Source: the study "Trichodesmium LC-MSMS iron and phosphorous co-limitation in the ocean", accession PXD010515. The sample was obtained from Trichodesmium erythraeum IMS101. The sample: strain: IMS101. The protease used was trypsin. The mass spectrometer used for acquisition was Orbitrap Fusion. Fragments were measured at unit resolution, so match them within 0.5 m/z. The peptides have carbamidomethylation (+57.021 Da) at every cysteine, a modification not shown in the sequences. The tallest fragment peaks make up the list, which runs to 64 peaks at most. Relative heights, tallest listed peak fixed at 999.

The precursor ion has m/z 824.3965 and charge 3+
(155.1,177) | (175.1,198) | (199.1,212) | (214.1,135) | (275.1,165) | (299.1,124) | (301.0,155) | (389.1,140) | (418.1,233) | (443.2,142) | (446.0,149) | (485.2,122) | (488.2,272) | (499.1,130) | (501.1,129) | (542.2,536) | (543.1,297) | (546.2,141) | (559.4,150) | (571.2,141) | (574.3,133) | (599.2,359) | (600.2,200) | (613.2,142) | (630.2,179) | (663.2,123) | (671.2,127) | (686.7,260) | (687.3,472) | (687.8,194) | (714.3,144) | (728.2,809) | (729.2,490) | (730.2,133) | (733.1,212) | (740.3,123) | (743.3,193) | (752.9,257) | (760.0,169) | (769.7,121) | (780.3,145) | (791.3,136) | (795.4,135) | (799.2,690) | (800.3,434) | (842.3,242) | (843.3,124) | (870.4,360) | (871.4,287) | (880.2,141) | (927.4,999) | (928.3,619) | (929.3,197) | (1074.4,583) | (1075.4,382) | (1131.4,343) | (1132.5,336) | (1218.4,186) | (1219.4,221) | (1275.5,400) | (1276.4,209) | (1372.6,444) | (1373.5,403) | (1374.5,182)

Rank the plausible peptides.
#1 LLQNCNVVGTPGSGFGAAGEGYFR (confidence 99%)

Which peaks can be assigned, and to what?
175.1 → y1
485.2 → y3
542.2 → y4
671.2 → y5
728.2 → y6
799.2 → y7
870.4 → y8
927.4 → y9
1074.4 → y10
1131.4 → y11
1218.4 → y12
1275.5 → y13
1372.6 → y14
687.3 → y14(2+)
743.3 → b6
842.3 → b7
199.1 → a2
729.2 → y6 iso1
800.3 → y7 iso1
843.3 → b7 iso1
928.3 → y9 iso1
1276.4 → y13 iso1
1373.5 → y14 iso1